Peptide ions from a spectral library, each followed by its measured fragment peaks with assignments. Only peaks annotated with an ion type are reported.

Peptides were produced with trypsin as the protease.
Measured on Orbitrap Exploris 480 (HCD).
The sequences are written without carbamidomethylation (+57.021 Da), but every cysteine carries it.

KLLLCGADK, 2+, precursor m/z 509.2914
(101.071,18) <internal GA-CO>;
(101.107,9) <a1>;
(129.066,2) <internal GA>;
(129.102,100) <y1-H2O>;
(130.086,10) <y1-NH3>;
(147.112,17) <y1>;
(199.180,3) <internal LL-CO>;
(224.175,5) <b2-H2O>;
(225.159,6) <b2-NH3>;
(227.175,2) <internal LL>;
(242.185,7) <b2>;
(262.140,7) <y2>;
(333.176,2) <y3>;
(337.259,3) <b3-H2O>;
(355.270,4) <b3>;
(404.121,5) <internal CGAD>;
(445.244,3) <y8^2>;
(468.354,3) <b4>;
(500.779,10) <precursor-NH3^2>;
(550.227,19) <y5>;
(663.312,27) <y6>;
(776.396,69) <y7>;
(889.479,48) <y8>
Assignment confidence: secure, 99%

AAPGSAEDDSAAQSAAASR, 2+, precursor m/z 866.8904
(115.087,2) <a2>;
(143.081,2) <b2>;
(155.082,3) <internal PG>;
(175.119,2) <y1>;
(242.114,5) <internal PGS>;
(262.150,3) <y2>;
(313.151,4) <internal APGS>;
(333.188,4) <y3>;
(384.187,2) <b5>;
(404.226,4) <y4>;
(437.214,2) <b6-H2O>;
(442.194,6) <internal PGSAE>;
(455.224,2) <b6>;
(475.262,2) <y5>;
(557.220,7) <internal PGSAED>;
(562.293,8) <y6>;
(584.266,1) <b7>;
(690.352,7) <y7>;
(761.391,10) <y8>;
(786.848,8) <y17-H2O^2>;
(795.852,100) <y17^2>;
(831.373,2) <y18^2>;
(832.424,5) <y9>;
(857.891,1) <precursor-H2O^2>;
(858.383,1) <precursor-NH3^2>;
(901.348,3) <b10>;
(919.458,8) <y10>;
(972.381,1) <b11>;
(1034.487,10) <y11>;
(1149.514,12) <y12>;
(1258.517,1) <b14>;
(1278.556,12) <y13>;
(1349.592,7) <y14>;
(1436.619,4) <y15>;
(1493.648,6) <y16>;
(1590.702,2) <y17>
Assignment confidence: secure, 99%

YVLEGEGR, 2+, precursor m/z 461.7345
(102.055,2) <immonium E>;
(136.075,69) <immonium Y>;
(158.093,1) <y1-NH3>;
(175.118,4) <y1>;
(185.165,2) <internal VL-CO>;
(187.070,2) <internal EG>;
(213.160,1) <internal VL>;
(215.115,1) <y2-NH3>;
(215.138,4) <internal LE-CO>;
(232.139,8) <y2>;
(235.143,85) <a2>;
(243.133,5) <internal LE>;
(263.138,31) <b2>;
(300.155,1) <internal LEG>;
(330.668,1) <y6^2>;
(361.182,1) <y3>;
(376.223,2) <b3>;
(401.175,1) <y4-NH3>;
(418.203,25) <y4>;
(529.231,3) <y5-H2O>;
(530.222,1) <y5-NH3>;
(547.245,30) <y5>;
(643.305,2) <y6-NH3>;
(660.330,100) <y6>;
(759.395,10) <y7>
Assignment confidence: secure, 99%

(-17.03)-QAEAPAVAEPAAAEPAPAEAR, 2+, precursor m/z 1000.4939
(141.102,2) <internal AP-CO>;
(169.097,9) <internal AP>;
(175.119,2) <y1>;
(201.087,3) <internal AE>;
(240.132,3) <internal APA>;
(246.153,4) <y2>;
(268.165,17) <internal PAV>;
(300.152,2) <internal VAE>;
(312.115,7) <b3>;
(339.203,14) <internal APAV>;
(383.156,22) <b4>;
(468.245,24) <internal PAVAE>;
(480.208,24) <b5>;
(523.250,3) <a6>;
(533.239,3) <b6-H2O>;
(543.289,10) <y5>;
(551.245,48) <b6>;
(575.792,2) <y12^2>;
(622.319,4) <a7>;
(650.313,27) <b7>;
(711.377,34) <y7>;
(721.350,12) <b8>;
(809.413,7) <y17^2>;
(840.420,13) <y8>;
(850.389,3) <b9>;
(911.460,14) <y9>;
(982.492,12) <y10>;
(1150.584,100) <y12>;
(1261.608,2) <y13-H2O>;
(1279.625,24) <y13>;
(1350.664,48) <y14>;
(1449.733,10) <y15>;
(1520.772,2) <y16>;
(1617.831,4) <y17>
Assignment confidence: secure, 99%